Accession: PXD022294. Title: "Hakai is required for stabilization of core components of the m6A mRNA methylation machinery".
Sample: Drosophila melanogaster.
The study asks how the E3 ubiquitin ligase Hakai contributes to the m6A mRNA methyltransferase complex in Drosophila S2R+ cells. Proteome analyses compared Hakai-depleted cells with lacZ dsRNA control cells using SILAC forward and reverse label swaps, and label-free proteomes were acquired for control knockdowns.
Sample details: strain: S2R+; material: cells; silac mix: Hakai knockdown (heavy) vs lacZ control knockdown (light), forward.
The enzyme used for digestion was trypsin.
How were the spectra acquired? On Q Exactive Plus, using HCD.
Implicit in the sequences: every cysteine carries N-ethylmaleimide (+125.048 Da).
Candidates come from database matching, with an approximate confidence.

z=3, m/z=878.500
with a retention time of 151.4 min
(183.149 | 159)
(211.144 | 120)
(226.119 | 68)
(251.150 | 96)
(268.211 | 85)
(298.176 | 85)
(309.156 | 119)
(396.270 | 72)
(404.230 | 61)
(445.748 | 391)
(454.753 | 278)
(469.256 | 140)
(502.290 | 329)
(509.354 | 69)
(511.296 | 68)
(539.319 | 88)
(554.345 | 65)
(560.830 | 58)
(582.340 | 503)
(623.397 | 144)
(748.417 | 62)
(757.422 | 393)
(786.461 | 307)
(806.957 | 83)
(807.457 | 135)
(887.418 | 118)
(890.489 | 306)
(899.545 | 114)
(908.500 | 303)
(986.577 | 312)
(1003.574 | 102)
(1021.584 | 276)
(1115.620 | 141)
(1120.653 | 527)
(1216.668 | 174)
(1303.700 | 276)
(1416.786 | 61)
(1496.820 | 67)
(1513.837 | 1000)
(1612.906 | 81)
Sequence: IHFALPQTIVPLSTESLYNLQLK(+8.01) (0.99)
Modified residues: a heavy SILAC label on K23
Molecular formula: C117[13C]6H197N27[15N]2O34
Monoisotopic mass: 2632.4720 Da
Matched intensity: 97%
Backbone bonds with an ion: 18 of 22
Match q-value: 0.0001
Order not shown by the fragments: I1-H2, F3-A4, P6-Q7, L22-K23
Fragment ions: internal-LP-CO at 183.149; internal-LP at 211.144; internal-PQ at 226.119; b(2)+ at 251.150; y(2)+ at 268.211; internal-PLS at 298.176; y(3)+ at 396.270; b(7)++ at 404.230; b(8)-H2O++ at 445.748; b(8)++ at 454.753; b(4)+ at 469.256; b(9)-H2O++ at 502.290; y(4)+ at 509.354; b(9)++ at 511.296; internal-PQTIV at 539.319; a(5)+ at 554.345; b(10)++ at 560.830; b(5)+ at 582.340; y(5)+ at 623.397; y(13)-H2O++ at 748.417; y(13)++ at 757.422; y(6)+ at 786.461; y(14)++ at 806.957; b(7)+ at 807.457; b(8)-H2O+ at 890.489; y(7)+ at 899.545; b(8)+ at 908.500; y(8)+ at 986.577; b(9)-H2O+ at 1003.574; b(9)+ at 1021.584; y(9)+ at 1115.620; b(10)+ at 1120.653; y(10)+ at 1216.668; y(11)+ at 1303.700; y(12)+ at 1416.786; y(13)-NH3+ at 1496.820; y(13)+ at 1513.837; y(14)+ at 1612.906